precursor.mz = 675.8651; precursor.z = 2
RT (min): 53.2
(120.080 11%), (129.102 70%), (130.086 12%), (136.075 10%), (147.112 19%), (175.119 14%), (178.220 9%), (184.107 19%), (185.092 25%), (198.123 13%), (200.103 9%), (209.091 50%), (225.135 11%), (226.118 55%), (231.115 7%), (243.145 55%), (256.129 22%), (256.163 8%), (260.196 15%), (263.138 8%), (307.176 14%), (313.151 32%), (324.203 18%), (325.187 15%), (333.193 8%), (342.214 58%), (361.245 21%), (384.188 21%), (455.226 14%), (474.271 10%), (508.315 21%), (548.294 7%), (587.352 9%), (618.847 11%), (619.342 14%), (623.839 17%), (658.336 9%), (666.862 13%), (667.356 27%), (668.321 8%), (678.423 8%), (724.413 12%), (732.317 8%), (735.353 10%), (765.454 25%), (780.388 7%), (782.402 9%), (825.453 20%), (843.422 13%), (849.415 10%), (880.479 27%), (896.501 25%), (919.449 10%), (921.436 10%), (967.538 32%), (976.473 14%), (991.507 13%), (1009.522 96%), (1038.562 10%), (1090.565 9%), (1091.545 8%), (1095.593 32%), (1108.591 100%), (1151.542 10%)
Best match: NKVEDSGIFTIK (secure)
Modified residues: none; Chemical formula: C60H99N15O20; Theoretical neutral mass: 1349.7191 Da; Precursor error: -2.5 ppm; Explained intensity: 55%; Bonds covered: 10 of 11; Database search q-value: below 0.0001; From protein: Alpha-mannosidase 2 (MAN2A1, Q16706); Location: 738-749; Neutral mass: 1349.716 Da
Assigned peaks:
- 1108.591: y(10)
- 1009.522: y(9)
- 129.102: y(1)-H2O
- 342.214: b(3)
- 243.145: b(2)
- 226.118: b(2)-NH3
- 880.479: y(8)
- 667.356: prec-NH3(2+)
- 765.454: y(7)
- 508.315: y(4)
- 361.245: y(3)
- 147.112: y(1)
- 324.203: b(3)-H2O
- 260.196: y(2)
- 325.187: b(3)-NH3
- 666.862: prec-H2O(2+)
- 991.507: y(9)-H2O
- 843.422: b(8)
- 130.086: y(1)-NH3
- 120.080: F immonium
- 618.847: y(11)(2+)
- 225.135: b(2)-H2O
- 678.423: y(6)
- 1091.545: b(10)

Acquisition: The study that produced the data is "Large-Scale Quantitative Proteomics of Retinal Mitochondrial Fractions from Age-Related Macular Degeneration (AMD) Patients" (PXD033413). The sample is from Homo sapiens. Recorded for this sample: material: retinal pigment epithelium, organelle-enriched fraction; clinical group: no AMD (Minnesota Grading System stage 1). Cleaved with trypsin. Instrument = Orbitrap Fusion Lumos.